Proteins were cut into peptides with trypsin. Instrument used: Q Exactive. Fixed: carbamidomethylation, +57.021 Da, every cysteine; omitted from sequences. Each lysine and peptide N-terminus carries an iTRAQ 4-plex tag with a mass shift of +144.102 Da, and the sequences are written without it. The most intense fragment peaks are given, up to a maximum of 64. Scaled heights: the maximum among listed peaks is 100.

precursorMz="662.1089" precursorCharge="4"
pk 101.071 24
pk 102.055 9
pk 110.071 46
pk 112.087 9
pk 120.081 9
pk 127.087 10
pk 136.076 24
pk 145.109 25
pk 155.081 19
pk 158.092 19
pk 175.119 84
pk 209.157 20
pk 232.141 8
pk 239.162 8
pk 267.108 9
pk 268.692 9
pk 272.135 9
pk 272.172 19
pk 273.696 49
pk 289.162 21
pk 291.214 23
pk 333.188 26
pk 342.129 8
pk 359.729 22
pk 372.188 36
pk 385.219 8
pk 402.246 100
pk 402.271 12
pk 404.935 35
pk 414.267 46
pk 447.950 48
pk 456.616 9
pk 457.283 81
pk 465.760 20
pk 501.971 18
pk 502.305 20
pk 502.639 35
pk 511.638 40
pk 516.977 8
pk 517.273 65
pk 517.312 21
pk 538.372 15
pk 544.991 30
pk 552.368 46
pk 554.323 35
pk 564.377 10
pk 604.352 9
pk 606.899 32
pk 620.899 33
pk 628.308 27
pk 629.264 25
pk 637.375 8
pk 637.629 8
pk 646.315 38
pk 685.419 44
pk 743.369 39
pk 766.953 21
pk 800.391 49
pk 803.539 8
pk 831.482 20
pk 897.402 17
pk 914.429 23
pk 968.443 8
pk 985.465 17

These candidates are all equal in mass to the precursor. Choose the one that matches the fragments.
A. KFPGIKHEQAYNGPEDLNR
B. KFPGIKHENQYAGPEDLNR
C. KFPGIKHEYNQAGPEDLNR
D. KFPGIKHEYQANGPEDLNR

Best fit: D
b and y ion matches: 17 for A, 16 for B, 18 for C and 21 for D.

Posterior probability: 99%
Assigned peaks: 101.071 [imm(Q)]; 102.055 [imm(E)]; 110.071 [imm(H)]; 112.087 [imm(R-NH3)]; 120.081 [imm(F)]; 127.087 [int. PG-CO]; 136.076 [imm(Y)]; 145.109 [cleaved tag]; 155.081 [int. PG]; 158.092 [y1-NH3]; 175.119 [y1]; 209.157 [b1++]; 267.108 [int. HE]; 272.135 [y2-NH3]; 289.162 [y2]; 342.129 [int. PED]; 359.729 [b4++]; 372.188 [y6++]; 385.219 [y3-NH3]; 402.246 [y3]; 414.267 [b7+++]; 457.283 [b8+++]; 511.638 [b9+++]; 517.273 [y4]; 552.368 [b6++]; 554.323 [b10+++]; 564.377 [b2]; 620.899 [b7++]; 628.308 [y5-H2O]; 646.315 [y5]; 685.419 [b8++]; 743.369 [y6]; 766.953 [b9++]; 800.391 [y7]; 897.402 [y8-NH3]; 914.429 [y8]; 968.443 [y9-NH3]; 985.465 [y9]